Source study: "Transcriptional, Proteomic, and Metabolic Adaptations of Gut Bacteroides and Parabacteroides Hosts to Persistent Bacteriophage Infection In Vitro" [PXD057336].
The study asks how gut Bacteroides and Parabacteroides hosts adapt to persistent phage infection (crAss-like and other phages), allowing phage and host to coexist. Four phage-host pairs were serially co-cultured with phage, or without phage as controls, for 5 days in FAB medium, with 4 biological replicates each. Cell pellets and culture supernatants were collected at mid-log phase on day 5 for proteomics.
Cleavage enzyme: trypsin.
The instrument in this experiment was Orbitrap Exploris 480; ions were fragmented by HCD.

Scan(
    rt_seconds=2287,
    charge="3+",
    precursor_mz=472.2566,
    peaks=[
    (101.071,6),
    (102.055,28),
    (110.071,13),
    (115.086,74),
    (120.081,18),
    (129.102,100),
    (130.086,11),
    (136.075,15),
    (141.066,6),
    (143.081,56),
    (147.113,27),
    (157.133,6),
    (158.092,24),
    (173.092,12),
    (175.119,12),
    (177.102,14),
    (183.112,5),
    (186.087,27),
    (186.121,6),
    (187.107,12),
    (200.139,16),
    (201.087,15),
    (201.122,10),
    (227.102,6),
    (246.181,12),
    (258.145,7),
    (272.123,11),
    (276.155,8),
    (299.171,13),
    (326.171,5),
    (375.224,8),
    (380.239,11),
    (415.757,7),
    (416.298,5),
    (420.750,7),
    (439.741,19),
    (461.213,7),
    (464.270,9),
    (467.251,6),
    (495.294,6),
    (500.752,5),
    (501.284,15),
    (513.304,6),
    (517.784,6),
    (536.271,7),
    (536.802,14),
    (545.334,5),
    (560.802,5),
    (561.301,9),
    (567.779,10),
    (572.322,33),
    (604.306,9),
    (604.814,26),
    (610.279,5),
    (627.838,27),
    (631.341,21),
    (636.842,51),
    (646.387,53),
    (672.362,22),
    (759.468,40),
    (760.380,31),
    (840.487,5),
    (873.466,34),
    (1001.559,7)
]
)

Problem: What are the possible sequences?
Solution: AAEAAKIEGAQVEK - 0.99

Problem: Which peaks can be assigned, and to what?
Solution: {"129.102": "y1-H2O", "115.086": "a2", "143.081": "b2", "636.842": "y12^2", "873.466": "y8", "572.322": "y11^2", "760.380": "y7", "102.055": "imm. E", "147.113": "y1", "627.838": "y12-H2O^2", "672.362": "y13^2", "631.341": "y6", "200.139": "internal-AK", "501.284": "y9^2", "201.087": "internal-AE", "536.802": "y10^2", "173.092": "internal-AE-CO", "130.086": "y1-NH3", "272.123": "b3", "561.301": "b12-H2O^2", "276.155": "y2", "375.224": "y3", "258.145": "y2-H2O", "1001.559": "y9", "101.071": "imm. Q"}
Another precursor seems to contribute: NAITELRK [z=2] - b2 186.087, b3 299.171, y3 416.298, y5 646.387, y6 759.468